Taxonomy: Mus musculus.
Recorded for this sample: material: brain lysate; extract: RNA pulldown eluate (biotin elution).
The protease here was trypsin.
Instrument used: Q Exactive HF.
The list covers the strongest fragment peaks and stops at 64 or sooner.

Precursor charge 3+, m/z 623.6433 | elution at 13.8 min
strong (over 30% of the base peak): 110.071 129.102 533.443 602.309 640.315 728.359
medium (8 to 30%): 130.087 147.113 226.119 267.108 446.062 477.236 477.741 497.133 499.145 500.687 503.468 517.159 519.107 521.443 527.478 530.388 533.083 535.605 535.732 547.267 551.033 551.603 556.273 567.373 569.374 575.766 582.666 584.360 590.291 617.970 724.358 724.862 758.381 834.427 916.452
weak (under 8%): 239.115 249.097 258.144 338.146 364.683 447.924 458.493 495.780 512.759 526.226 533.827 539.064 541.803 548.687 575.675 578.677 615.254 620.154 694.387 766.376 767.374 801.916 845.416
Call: HEARPHPQASPAPAM[Oxidation]QK
Match probability: 0.99
Modified residues: oxidation on M15
Chemical formula: C79H125N27O24S
Error: -1.6 ppm
Backbone bonds with an ion: 9 of 16
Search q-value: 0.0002
Taxon: Mus musculus
Assignments:
immonium H	110.07
y1-H2O	129.10
y1-NH3	130.09
y1	147.11
a2	239.12
b2-H2O	249.10
y2-NH3	258.14
b2	267.11
b3	338.15
b6 2+	364.68
b8 2+	477.24
b9 2+	512.76
b10-H2O 2+	547.27
b10 2+	556.27
y5	590.29
p-CH4SO 3+	602.31
p-NH3 3+	617.97
b12 2+	640.32
y7-CH4SO	694.39
b14 2+	724.36
b14 2+ iso1	724.86
b6	728.36
y7	758.38
y15 2+	801.92
y8	845.42
y9	916.45